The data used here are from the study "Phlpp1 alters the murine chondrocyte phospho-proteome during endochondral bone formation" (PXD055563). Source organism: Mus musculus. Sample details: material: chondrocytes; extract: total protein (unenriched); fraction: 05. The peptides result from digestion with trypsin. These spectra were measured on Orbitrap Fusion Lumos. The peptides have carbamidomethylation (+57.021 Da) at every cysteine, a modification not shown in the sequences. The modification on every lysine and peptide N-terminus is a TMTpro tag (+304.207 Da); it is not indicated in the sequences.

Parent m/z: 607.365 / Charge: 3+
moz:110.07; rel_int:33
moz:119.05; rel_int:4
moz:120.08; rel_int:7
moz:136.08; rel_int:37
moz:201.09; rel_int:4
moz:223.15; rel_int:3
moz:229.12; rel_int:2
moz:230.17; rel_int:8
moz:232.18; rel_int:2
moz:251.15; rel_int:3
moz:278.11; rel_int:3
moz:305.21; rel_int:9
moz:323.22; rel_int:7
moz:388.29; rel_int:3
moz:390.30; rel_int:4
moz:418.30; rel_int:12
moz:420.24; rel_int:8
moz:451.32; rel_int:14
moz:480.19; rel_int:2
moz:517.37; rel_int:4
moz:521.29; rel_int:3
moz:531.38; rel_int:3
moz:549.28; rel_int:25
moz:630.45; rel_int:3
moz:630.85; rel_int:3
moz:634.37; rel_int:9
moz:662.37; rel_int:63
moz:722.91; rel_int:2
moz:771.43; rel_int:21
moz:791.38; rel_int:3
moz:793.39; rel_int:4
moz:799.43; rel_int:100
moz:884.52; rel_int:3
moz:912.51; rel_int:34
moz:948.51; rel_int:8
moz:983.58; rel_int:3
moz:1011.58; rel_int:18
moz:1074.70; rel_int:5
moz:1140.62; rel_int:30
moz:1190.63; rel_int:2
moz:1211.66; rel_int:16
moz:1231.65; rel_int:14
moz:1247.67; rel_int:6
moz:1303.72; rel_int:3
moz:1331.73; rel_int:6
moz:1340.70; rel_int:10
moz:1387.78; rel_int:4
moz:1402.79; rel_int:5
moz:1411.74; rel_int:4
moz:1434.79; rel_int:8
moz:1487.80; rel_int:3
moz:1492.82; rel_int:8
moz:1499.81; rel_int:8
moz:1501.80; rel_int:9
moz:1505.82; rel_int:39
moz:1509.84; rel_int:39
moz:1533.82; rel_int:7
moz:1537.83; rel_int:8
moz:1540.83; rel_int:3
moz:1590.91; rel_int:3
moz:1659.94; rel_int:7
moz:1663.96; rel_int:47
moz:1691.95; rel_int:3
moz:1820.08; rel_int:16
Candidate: unknown